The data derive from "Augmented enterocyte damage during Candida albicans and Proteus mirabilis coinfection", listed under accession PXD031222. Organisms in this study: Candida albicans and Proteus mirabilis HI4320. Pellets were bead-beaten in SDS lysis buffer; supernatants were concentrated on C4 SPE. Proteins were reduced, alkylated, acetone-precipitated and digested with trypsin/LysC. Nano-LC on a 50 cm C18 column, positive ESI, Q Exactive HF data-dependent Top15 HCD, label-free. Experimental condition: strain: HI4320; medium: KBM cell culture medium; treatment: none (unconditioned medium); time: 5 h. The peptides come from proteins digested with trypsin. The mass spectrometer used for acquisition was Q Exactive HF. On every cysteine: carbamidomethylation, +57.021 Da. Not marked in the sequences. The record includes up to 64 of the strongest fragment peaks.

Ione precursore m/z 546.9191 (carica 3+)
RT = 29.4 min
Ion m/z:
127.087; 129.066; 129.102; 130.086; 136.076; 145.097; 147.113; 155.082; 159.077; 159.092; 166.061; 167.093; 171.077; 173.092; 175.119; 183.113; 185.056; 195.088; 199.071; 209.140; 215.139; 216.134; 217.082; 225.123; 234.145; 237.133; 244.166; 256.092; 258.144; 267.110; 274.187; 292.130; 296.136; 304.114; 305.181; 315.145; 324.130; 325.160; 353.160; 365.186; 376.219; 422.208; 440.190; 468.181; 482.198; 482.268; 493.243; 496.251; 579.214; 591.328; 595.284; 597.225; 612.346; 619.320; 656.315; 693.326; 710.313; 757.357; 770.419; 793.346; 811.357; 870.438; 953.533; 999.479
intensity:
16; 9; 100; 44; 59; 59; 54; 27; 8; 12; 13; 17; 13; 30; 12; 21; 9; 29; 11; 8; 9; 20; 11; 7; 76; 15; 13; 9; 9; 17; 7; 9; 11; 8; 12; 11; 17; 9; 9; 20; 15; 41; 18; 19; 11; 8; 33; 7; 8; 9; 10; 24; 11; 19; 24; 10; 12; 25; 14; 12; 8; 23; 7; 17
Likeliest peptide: ATDSAGHELTYAGMSK - 99%
PTMs: none
Chemical formula: C68H107N19O26S
Calculated mass: 1637.7355 Da
Precursor error: -0.0 ppm
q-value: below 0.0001
From protein: Leucine--tRNA ligase (leuS, B4EV14)
Location: 604-619
Organism: Proteus mirabilis
Neutral mass: 1637.735 Da
Labelled peaks: 147.113 = y1, 234.145 = y2, 365.186 = y3, 422.208 = y4, 493.243 = y5, 656.315 = y6, 757.357 = y7, 870.438 = y8, 999.479 = y9, 173.092 = b2, 129.102 = y1-H2O, 130.086 = y1-NH3, 216.134 = y2-H2O, 155.082 = b2-H2O, 145.097 = a2, 129.066 = int. AG, 159.077 = int. SA, 167.093 = int. GH-CO, 195.088 = int. GH, 199.071 = int. TD-H2O, 215.139 = int. LT, 217.082 = int. TD, 267.110 = int. HE, 292.130 = int. YAG, 304.114 = int. TDS, 324.130 = int. GHE, 353.160 = int. SAGH, 136.076 = immonium Y